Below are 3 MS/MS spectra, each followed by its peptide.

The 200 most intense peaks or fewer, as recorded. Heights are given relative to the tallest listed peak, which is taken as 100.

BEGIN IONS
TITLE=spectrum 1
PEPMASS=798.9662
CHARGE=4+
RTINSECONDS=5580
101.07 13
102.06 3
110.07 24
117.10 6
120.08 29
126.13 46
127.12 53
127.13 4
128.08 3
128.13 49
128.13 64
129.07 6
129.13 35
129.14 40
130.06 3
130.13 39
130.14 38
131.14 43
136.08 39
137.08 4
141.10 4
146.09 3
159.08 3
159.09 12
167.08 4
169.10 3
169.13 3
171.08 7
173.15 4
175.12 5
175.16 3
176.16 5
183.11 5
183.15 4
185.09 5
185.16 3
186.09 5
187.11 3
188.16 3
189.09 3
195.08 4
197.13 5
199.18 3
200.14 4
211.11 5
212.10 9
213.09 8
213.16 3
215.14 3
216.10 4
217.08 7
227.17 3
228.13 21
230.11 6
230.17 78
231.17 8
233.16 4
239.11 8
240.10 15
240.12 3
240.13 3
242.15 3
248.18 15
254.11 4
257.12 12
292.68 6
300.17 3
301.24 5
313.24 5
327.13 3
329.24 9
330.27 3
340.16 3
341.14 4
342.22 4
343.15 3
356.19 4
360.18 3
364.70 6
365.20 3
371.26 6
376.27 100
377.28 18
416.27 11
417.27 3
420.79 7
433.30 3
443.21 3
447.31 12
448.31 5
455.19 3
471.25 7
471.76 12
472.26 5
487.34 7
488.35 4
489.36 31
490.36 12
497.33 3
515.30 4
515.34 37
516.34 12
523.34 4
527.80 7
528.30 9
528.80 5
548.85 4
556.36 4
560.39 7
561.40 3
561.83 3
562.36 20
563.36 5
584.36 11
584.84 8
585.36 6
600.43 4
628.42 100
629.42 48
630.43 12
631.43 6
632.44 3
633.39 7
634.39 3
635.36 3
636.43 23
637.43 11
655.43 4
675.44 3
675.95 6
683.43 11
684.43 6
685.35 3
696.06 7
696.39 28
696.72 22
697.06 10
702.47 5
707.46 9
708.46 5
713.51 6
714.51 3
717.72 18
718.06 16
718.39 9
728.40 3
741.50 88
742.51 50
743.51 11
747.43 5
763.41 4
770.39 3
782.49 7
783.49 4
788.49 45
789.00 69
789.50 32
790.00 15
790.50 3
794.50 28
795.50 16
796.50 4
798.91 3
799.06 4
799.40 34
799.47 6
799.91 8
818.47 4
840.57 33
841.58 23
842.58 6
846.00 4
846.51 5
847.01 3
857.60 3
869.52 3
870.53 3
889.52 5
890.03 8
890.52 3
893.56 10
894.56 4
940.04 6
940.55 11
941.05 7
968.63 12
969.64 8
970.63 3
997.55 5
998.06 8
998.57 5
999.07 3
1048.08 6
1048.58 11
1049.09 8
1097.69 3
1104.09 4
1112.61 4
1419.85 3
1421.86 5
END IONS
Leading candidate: [+229.1629]-VSVLIVQQTDTSDPEK[+229.1629]VVSAFLK[+229.1629] at M+2 [98%]
Formula: C136[13C]12H247N30[15N]3O43
Observed mass: 3191.836 Da (M+2 peak)
Explained peaks: y1 = 376.27 | b4 = 628.42 | b5 = 741.50 | intact tag = 230.17 | y10++ 13C = 789.00 | reporter ion = 128.13 | reporter ion = 127.12 | b5 13C = 742.51 | reporter ion = 128.13 | b4 13C = 629.42 | reporter ion = 126.13 | y10++ = 788.49 | reporter ion = 131.14 | reporter ion = 129.14 | reporter ion = 130.13 | reporter ion = 130.14 | b3 = 515.34 | reporter ion = 129.13 | b6 = 840.57 | y10++ 13C2 = 789.50 | y2 = 489.36 | immonium F = 120.08 | y5 = 794.50 | y3 = 636.43 | b6 13C = 841.58 | VQ internal = 228.13 | y1 13C = 377.28 | y5 13C = 795.50 | y10++ 13C3 = 790.00 | immonium Q = 101.07 | b7 = 968.63 | b3 13C = 516.34 | QQ internal = 257.12 | y2 13C = 490.36 | b4 13C2 = 630.43 | PEK[+229.1629]V internal = 683.43 | y15++ 13C = 1048.58 | y13++ 13C = 940.55 | b5 13C2 = 743.51 | b2 = 416.27 | y3 13C = 637.43 | y6 = 893.56 | y4 = 707.46 | QT-H2O internal = 212.10 | b1 = 329.24 | y15++ 13C2 = 1049.09 | b7 13C = 969.64 | y14++ 13C = 998.06 | y12++ 13C = 890.03 | intact tag 13C = 231.17 | DP internal = 213.09 | PEK[+229.1629]VV internal = 782.49 | y13++ 13C2 = 941.05 | a3 = 487.34 | TD internal = 217.08 | TS-H2O internal = 171.08 | y15++ = 1048.08 | QT internal = 230.11 | a5 = 713.51 | PEK[+229.1629]V internal 13C = 684.43 | b6 13C2 = 842.58 | b4 13C3 = 631.43 | y8++ 13C = 675.95 | y13++ = 940.04 | y14++ 13C2 = 998.57 | y4 13C = 708.46 | DP-CO internal = 185.09 | y12++ = 889.52 | a1 = 301.24 | y11++ 13C = 846.51 | y14++ = 997.55 | y5 13C2 = 796.50 | VQQ internal = 356.19 | reporter ion = 127.13 | y6 13C = 894.56 | PEK[+229.1629]VV internal 13C = 783.49 | a4 = 600.43 | y11++ = 846.00 | VQ-CO internal = 200.14 | a3 13C = 488.35 | SV-H2O internal = 169.10 | PEK[+229.1629]VVS internal 13C = 870.53 | LI internal = 227.17 | VL internal = 213.16 | y11++ 13C2 = 847.01 | b2 13C = 417.27 | a5 13C = 714.51 | y12++ 13C2 = 890.52 | b3-H2O = 497.33 | LI-CO internal = 199.18 | SA internal = 159.08 | immonium E = 102.06 | TS internal = 189.09 | y14++ 13C3 = 999.07 | y8++ = 675.44 | SV internal = 187.11 | VL-CO internal = 185.16 | PEK[+229.1629]VVS internal = 869.52

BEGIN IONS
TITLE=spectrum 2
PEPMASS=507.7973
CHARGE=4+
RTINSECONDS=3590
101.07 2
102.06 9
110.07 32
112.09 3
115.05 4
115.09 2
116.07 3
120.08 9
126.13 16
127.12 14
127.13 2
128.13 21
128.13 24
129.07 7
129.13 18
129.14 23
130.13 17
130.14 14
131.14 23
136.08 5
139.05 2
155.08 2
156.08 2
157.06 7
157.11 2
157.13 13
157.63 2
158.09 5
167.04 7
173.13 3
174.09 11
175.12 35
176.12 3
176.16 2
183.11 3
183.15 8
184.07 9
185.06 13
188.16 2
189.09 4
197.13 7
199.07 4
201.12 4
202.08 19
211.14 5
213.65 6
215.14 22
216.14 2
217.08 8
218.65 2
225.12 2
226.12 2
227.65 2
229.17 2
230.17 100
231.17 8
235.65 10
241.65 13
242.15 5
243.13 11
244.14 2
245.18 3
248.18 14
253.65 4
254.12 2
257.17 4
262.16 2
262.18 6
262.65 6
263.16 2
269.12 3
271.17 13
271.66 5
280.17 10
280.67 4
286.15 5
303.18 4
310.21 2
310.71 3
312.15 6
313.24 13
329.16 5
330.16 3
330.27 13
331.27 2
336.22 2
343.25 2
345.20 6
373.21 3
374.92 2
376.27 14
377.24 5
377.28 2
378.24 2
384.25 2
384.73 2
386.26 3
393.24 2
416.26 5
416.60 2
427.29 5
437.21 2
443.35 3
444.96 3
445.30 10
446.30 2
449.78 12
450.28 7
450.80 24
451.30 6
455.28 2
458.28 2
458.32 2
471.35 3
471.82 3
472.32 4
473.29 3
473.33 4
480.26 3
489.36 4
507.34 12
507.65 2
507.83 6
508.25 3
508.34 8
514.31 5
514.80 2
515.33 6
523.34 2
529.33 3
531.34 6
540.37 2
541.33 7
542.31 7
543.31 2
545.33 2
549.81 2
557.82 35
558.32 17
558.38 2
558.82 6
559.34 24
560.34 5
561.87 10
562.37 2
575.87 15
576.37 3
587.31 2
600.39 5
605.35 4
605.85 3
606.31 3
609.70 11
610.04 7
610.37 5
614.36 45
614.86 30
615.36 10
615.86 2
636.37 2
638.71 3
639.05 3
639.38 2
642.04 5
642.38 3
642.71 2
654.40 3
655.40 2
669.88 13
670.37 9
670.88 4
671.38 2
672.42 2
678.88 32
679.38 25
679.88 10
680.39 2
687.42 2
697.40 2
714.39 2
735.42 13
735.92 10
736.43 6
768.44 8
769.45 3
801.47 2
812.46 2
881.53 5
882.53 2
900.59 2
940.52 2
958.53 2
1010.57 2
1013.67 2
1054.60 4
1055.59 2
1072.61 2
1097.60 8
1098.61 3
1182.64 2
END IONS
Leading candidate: NSK[+229.1629]IEISELNRVIQR [99%]
Formula: C84[13C]4H155N26[15N]O27
Observed mass: 2027.160 Da
Explained peaks: intact tag = 230.17 | y10++ = 614.36 | y1 = 175.12 | y9++ = 557.82 | y11++ = 678.88 | y10++ 13C = 614.86 | y11++ 13C = 679.38 | b3 = 559.34 | reporter ion = 128.13 | reporter ion = 129.14 | reporter ion = 131.14 | IE-CO internal = 215.14 | reporter ion = 128.13 | b2 = 202.08 | reporter ion = 129.13 | y9++ 13C = 558.32 | reporter ion = 130.13 | reporter ion = 126.13 | reporter ion = 130.14 | reporter ion = 127.12 | b2-NH3 = 185.06 | y12++ = 735.42 | y11-H2O++ = 669.88 | b3-H2O++ = 271.17 | y7++ = 449.78 | y13+++ = 609.70 | a2 = 174.09 | IE internal = 243.13 | y10++ 13C2 = 615.36 | b3++ = 280.17 | SK[+229.1629] internal = 445.30 | y11++ 13C2 = 679.88 | y12++ 13C = 735.92 | y11-H2O++ 13C = 670.37 | immonium E = 102.06 | b2-H2O = 184.07 | y6-NH3 = 768.44 | y9-NH3 = 1097.60 | SE internal = 217.08 | intact tag 13C = 231.17 | b3-NH3 = 542.31 | y13+++ 13C = 610.04 | b3-H2O = 541.33 | y7++ 13C = 450.28 | EIS-H2O internal = 312.15 | a3 = 531.34 | y4 = 515.33 | y9++ 13C2 = 558.82 | y12++ 13C2 = 736.43 | y2-NH3 = 286.15 | y1-NH3 = 158.09 | y13+++ 13C2 = 610.37 | y3 = 416.26 | SK[+229.1629]-H2O internal = 427.29 | b3-NH3++ = 271.66 | y7-NH3 = 881.53 | IQ internal = 242.15 | y8++ = 514.31 | b3 13C = 560.34 | K[+229.1629]IE internal = 600.39 | y2 = 303.18 | IS internal = 201.12 | y11-H2O++ 13C2 = 670.88 | SE-CO internal = 189.09 | SE-H2O internal = 199.07 | y10-H2O++ = 605.35 | b3++ 13C = 280.67 | y9-NH3 13C = 1098.61 | y14+++ = 638.71 | immonium R-NH3 = 112.09 | K[+229.1629]I-CO internal = 443.35 | IS-CO internal = 173.13 | y6-NH3 13C = 769.45 | EIS internal = 330.16 | y10-H2O++ 13C = 605.85 | y14+++ 13C = 639.05 | IS-H2O internal = 183.11 | y1 13C = 176.12 | K[+229.1629]I internal = 471.35 | y8++ 13C = 514.80 | IE-H2O internal = 225.12 | b5 = 801.47 | b4 = 672.42 | y8-NH3 = 1010.57 | SK[+229.1629]I-H2O internal = 540.37 | y7-NH3 13C = 882.53 | SK[+229.1629]I internal = 558.38 | reporter ion = 127.13 | SK[+229.1629]IE internal = 687.42 | IE-CO internal 13C = 216.14 | y11++ 13C3 = 680.39 | y5++ = 336.22 | immonium Q = 101.07 | b3-NH3 13C = 543.31 | y11-H2O++ 13C3 = 671.38 | y6-NH3++ = 384.73 | SK[+229.1629] internal 13C = 446.30 | y6++ = 393.24 | y14+++ 13C2 = 639.38 | y10++ 13C3 = 615.86 | IE internal 13C = 244.14 | y1-H2O = 157.11

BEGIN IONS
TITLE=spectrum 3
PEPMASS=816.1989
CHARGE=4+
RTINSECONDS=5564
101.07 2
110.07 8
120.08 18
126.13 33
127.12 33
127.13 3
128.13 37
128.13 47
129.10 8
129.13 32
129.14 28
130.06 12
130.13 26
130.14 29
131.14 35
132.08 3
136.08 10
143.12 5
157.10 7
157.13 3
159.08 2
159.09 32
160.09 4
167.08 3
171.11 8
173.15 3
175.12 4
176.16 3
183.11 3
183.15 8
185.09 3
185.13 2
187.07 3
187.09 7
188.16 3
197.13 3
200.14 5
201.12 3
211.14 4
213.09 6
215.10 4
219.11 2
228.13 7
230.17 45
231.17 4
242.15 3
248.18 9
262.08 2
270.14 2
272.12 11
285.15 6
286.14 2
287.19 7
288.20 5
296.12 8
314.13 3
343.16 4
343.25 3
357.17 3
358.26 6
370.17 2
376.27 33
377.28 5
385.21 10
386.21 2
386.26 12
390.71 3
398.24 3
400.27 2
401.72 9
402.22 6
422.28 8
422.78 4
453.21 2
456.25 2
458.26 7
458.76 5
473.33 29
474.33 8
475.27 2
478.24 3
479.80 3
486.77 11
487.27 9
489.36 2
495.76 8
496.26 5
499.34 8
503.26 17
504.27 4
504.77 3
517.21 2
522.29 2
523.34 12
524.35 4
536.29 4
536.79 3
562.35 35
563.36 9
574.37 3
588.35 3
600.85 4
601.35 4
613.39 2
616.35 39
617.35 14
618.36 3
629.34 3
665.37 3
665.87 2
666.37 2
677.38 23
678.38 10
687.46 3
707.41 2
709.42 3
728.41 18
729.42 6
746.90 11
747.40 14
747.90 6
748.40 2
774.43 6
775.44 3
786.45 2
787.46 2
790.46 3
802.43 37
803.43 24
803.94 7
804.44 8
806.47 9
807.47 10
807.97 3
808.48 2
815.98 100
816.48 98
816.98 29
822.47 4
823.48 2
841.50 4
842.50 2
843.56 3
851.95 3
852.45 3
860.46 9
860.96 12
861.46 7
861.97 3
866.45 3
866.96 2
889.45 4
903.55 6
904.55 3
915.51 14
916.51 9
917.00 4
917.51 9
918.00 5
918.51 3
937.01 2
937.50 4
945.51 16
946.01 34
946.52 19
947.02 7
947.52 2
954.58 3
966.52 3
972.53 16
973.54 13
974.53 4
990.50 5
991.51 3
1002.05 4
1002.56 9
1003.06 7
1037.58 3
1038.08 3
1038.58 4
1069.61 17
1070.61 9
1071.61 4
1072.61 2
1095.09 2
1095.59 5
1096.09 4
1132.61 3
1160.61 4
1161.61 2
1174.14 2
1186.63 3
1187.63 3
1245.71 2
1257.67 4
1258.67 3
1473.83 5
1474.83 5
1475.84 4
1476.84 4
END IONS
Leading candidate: [+229.1629]-GSELWLGVDALGLNIYEQNDRLTPK[+229.1629] at M+2 [99%]
Formula: C141[13C]8H237N35[15N]2O44
Observed mass: 3260.766 Da (M+2 peak)
Explained peaks: reporter ion = 128.13 | intact tag = 230.17 | b4 = 616.35 | b5 = 802.43 | reporter ion = 128.13 | reporter ion = 131.14 | y14++ 13C = 946.01 | reporter ion = 126.13 | reporter ion = 127.12 | y1 = 376.27 | immonium W = 159.09 | reporter ion = 129.13 | reporter ion = 130.14 | y2 = 473.33 | reporter ion = 129.14 | reporter ion = 130.13 | b5 13C = 803.43 | y14++ 13C2 = 946.52 | b3 = 503.26 | b7 = 972.53 | y14++ = 945.51 | b4 13C = 617.35 | y10++ 13C = 747.40 | b6 = 915.51 | b7 13C = 973.54 | y12++ 13C = 860.96 | y10++ = 746.90 | GVD internal = 272.12 | immonium Y = 136.08 | LGVD internal = 385.21 | b6 13C = 916.51 | y12++ = 860.46 | y13++ 13C = 917.51 | y15++ 13C = 1002.56 | y2 13C = 474.33 | b5 13C2 = 804.44 | y5++ = 422.28 | y12++ 13C2 = 861.46 | y15++ 13C2 = 1003.06 | y14++ 13C3 = 947.02 | b1 = 287.19 | a5 = 774.43 | y10++ 13C2 = 747.90 | GLN internal = 285.15 | y1-H2O = 358.26 | y17++ 13C = 1095.59 | y1 13C = 377.28 | y13++ 13C2 = 918.00 | GVDA internal = 343.16 | y5++ 13C = 422.78 | y15++ = 1002.05 | y17++ 13C2 = 1096.09 | y8++ = 600.85 | b10 = 1257.67 | b3 13C = 504.27 | y8++ 13C = 601.35 | intact tag 13C = 231.17 | y16++ 13C2 = 1038.58 | immonium W 13C = 160.09 | y13++ = 917.00 | y14-NH3++ 13C = 937.50 | y16++ 13C = 1038.08 | b9 = 1186.63 | reporter ion = 127.13 | b9 13C = 1187.63 | a5 13C = 775.44 | y6++ = 479.80 | ALG internal = 242.15 | LGLN internal = 398.24 | y9++ = 665.37 | a4 = 588.35 | b4 13C2 = 618.36 | DALG internal = 357.17 | y12-NH3++ 13C = 852.45 | b10 13C = 1258.67 | y3 = 574.37 | y12++ 13C3 = 861.97 | y5 = 843.56 | y12-NH3++ = 851.95 | y16++ = 1037.58 | y4 = 687.46 | y13++ 13C3 = 918.51 | y9++ 13C = 665.87 | y10++ 13C3 = 748.40 | y14-NH3++ = 937.01 | immonium Q = 101.07 | VDA internal = 286.14 | a3 = 475.27 | LGVD internal 13C = 386.21 | y17++ = 1095.09 | y9++ 13C2 = 666.37

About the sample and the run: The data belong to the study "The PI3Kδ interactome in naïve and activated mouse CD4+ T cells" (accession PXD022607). The biological material was derived from Mus musculus. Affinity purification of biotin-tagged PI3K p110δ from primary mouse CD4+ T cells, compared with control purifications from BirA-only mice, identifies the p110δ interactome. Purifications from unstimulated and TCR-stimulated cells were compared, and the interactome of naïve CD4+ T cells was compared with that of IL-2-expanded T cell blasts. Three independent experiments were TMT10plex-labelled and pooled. Streptavidin pull-down of p110δ-AviTag or control from lysates; in-gel trypsin digestion; TMT10plex labelling; high-pH reversed-phase fractionation; nLC-MS/MS on Q Exactive Plus with HCD. Conditions of this sample: material: CD4+ T cell blasts; extract: streptavidin affinity purification; mixed: p110δ-AviTag vs control pull-down, unstimulated vs TCR-stimulated. The peptides result from digestion with trypsin. Instrument: Q Exactive Plus; fragmentation: HCD.